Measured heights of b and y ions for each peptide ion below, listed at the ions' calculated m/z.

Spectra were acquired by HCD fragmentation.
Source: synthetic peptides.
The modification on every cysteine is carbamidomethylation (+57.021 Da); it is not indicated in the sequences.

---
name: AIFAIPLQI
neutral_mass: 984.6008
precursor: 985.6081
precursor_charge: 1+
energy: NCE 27
mass: [260.160, 332.197, 403.234, 470.297, 516.318, 583.381, 613.371, 654.419, 854.513]
i: [23, 38, 86, 100, 13, 8, 5, 9, 4]
label: ["y2", "b3", "b4", "y4", "b5", "y5", "b6", "y6", "b8"]

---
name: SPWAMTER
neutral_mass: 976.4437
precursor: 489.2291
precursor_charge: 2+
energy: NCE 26
mass: [175.119, 185.092, 304.162, 371.171, 397.187, 405.209, 442.208, 445.713, 536.250, 573.249, 607.287, 793.366, 890.419]
i: [6, 31, 2, 25, 32, 17, 19, 100, 59, 3, 97, 96, 2]
label: ["y1", "b2", "y2", "b3", "y6++", "y3", "b4", "y7++", "y4", "b5", "y5", "y6", "y7"]

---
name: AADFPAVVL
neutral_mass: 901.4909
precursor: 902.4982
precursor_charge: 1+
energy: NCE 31
mass: [143.081, 231.170, 258.108, 330.239, 405.177, 498.329, 502.230, 573.267, 645.397, 672.335, 771.404]
i: [13, 6, 100, 9, 36, 81, 33, 54, 9, 66, 18]
label: ["b2", "y2", "b3", "y3", "b4", "y5", "b5", "b6", "y6", "b7", "b8"]

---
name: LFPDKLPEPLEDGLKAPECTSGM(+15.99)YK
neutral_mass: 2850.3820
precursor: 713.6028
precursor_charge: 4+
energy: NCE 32
mass: [147.113, 261.160, 310.176, 358.213, 431.675, 457.212, 514.233, 519.287, 544.723, 580.242, 601.265, 637.966, 644.289, 700.831, 702.313, 714.419, 729.342, 786.855, 793.724, 832.066, 851.377, 862.343, 864.417, 907.919, 913.440, 940.514, 956.445, 1020.966, 1069.493, 1088.439, 1126.035, 1159.476, 1190.082, 1247.596, 1287.571, 1457.676, 1572.703]
i: [7, 77, 16, 2, 2, 5, 15, 1, 27, 10, 17, 25, 22, 2, 17, 25, 21, 27, 5, 1, 47, 15, 21, 12, 1, 7, 53, 4, 100, 68, 14, 33, 1, 2, 9, 6, 2]
label: ["y1", "b2", "y2", "b3", "y7++", "y3", "y4", "b9++", "y9++", "y10++", "y5", "y17+++", "y11++", "y12++", "y6", "b6", "y13++", "y14++", "y21+++", "y22+++", "y15++", "y7", "y23+++", "y16++", "y24+++", "b8", "y17++", "y18++", "y19++", "y9", "y20++", "y10", "y21++", "y22++", "y11", "y13", "y14"]

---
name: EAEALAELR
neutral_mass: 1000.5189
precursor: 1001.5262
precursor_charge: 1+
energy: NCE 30
mass: [175.119, 201.087, 288.203, 330.130, 401.167, 514.251, 585.288, 672.404, 714.330, 872.484]
i: [55, 14, 100, 20, 34, 25, 20, 79, 22, 35]
label: ["y1", "b2", "y2", "b3", "b4", "b5", "b6", "y6", "b7", "y8"]

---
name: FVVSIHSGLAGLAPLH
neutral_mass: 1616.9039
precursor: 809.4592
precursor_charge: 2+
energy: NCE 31
mass: [156.077, 247.144, 269.161, 346.213, 366.214, 433.245, 437.251, 534.795, 536.799, 546.329, 550.335, 591.338, 593.341, 607.356, 636.857, 675.382, 678.393, 683.388, 686.391, 735.925, 770.420, 791.477, 827.441, 848.499, 935.531, 940.525, 1011.562, 1068.584, 1072.590, 1181.668, 1185.674, 1252.705, 1272.706, 1349.758, 1371.774, 1462.842]
i: [100, 35, 10, 11, 87, 13, 22, 2, 17, 2, 2, 3, 3, 8, 11, 1, 9, 13, 18, 2, 8, 3, 4, 13, 27, 9, 9, 11, 31, 15, 5, 31, 9, 1, 4, 8]
label: ["y1", "b2", "y2", "b3", "y3", "b4", "y4", "b11++", "y11++", "b5", "y5", "b12++", "y12++", "y6", "y13++", "b14++", "y7", "b6", "y14++", "y15++", "b7", "y8", "b8", "y9", "y10", "b9", "b10", "b11", "y11", "b12", "y12", "b13", "y13", "b14", "y14", "b15"]

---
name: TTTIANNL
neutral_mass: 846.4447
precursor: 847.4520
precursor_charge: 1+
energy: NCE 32
mass: [203.103, 246.145, 304.150, 360.188, 417.234, 431.225, 488.271, 544.309, 645.357, 716.357]
i: [41, 70, 100, 26, 56, 33, 30, 7, 11, 19]
label: ["b2", "y2", "b3", "y3", "b4", "y4", "b5", "y5", "y6", "b7"]

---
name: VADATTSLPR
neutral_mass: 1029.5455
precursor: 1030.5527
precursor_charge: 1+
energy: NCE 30
mass: [175.119, 272.172, 286.140, 357.177, 385.256, 458.225, 472.288, 559.272, 573.336, 646.304, 674.383, 745.420, 759.388, 860.447]
i: [3, 17, 2, 3, 5, 1, 5, 1, 3, 3, 2, 100, 4, 7]
label: ["y1", "y2", "b3", "b4", "y3", "b5", "y4", "b6", "y5", "b7", "y6", "y7", "b8", "y8"]

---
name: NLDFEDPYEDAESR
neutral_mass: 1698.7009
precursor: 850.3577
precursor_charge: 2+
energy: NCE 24
mass: [175.119, 228.134, 262.151, 343.161, 391.194, 462.231, 483.712, 490.230, 541.225, 577.258, 619.272, 679.281, 706.300, 734.299, 736.794, 793.336, 869.364, 966.416, 994.415, 1081.443, 1123.458, 1210.486, 1238.485, 1357.554, 1472.581]
i: [2, 54, 9, 34, 5, 12, 5, 14, 2, 11, 14, 2, 8, 17, 3, 3, 6, 100, 2, 57, 2, 36, 1, 32, 45]
label: ["y1", "b2", "y2", "b3", "y3", "y4", "y8++", "b4", "y9++", "y5", "b5", "y11++", "y6", "b6", "y12++", "y13++", "y7", "y8", "b8", "y9", "b9", "y10", "b10", "y11", "y12"]

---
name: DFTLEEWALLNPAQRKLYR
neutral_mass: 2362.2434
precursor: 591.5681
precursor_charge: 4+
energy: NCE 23
mass: [263.103, 364.150, 382.556, 420.251, 457.945, 477.234, 481.625, 516.309, 543.651, 573.331, 586.665, 629.679, 629.873, 667.374, 686.415, 701.057, 721.933, 735.320, 814.973, 879.494, 944.015, 992.436]
i: [28, 11, 1, 2, 4, 1, 3, 11, 4, 20, 5, 23, 19, 33, 17, 100, 11, 1, 6, 4, 6, 1]
label: ["b2", "b3", "y9+++", "y10+++", "y11+++", "b4", "y12+++", "y8++", "y13+++", "y9++", "y14+++", "y15+++", "y10++", "y16+++", "y11++", "y17+++", "y12++", "b6", "y13++", "y14++", "y15++", "b8"]

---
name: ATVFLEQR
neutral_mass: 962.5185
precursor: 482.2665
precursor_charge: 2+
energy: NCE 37
mass: [173.092, 175.119, 272.160, 303.178, 432.220, 545.304, 692.373, 791.441, 892.489]
i: [18, 20, 2, 41, 22, 55, 100, 35, 2]
label: ["b2", "y1", "b3", "y2", "y3", "y4", "y5", "y6", "y7"]

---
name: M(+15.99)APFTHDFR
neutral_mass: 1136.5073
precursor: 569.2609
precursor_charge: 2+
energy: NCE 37
mass: [175.119, 219.080, 287.640, 316.133, 322.187, 338.164, 411.698, 437.214, 460.225, 495.743, 574.273, 675.321, 816.334, 822.389, 919.442, 990.479]
i: [12, 15, 5, 2, 100, 8, 8, 10, 23, 2, 18, 37, 2, 26, 64, 6]
label: ["y1", "b2", "y4++", "b3", "y2", "y5++", "y6++", "y3", "y7++", "y8++", "y4", "y5", "b7", "y6", "y7", "y8"]

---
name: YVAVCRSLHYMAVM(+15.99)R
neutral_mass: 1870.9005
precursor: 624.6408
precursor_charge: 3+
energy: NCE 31
mass: [175.119, 263.139, 334.176, 421.223, 462.215, 492.260, 543.779, 623.300, 625.311, 640.324, 690.831, 720.339, 726.350, 749.376, 769.873, 786.364, 805.392, 836.408, 854.926, 923.423, 949.492, 1086.551]
i: [11, 31, 11, 3, 7, 10, 24, 17, 72, 1, 3, 14, 6, 1, 18, 18, 100, 3, 15, 3, 18, 4]
label: ["y1", "b2", "b3", "y3", "y7++", "y4", "b9++", "y5", "b10++", "y10++", "b11++", "y11++", "b12++", "b6", "y12++", "y6", "y13++", "b7", "y14++", "y7", "b8", "b9"]

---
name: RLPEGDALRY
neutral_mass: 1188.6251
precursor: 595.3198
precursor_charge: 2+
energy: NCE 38
mass: [182.081, 270.192, 338.182, 460.727, 496.288, 504.783, 522.303, 553.309, 668.336, 694.352, 739.373, 823.394, 852.457, 920.447, 1033.531]
i: [10, 21, 3, 14, 17, 21, 69, 3, 100, 24, 52, 10, 24, 66, 17]
label: ["y1", "b2", "y2", "y8++", "b4", "b9++", "y4", "b5", "b6", "y6", "b7", "y7", "b8", "y8", "y9"]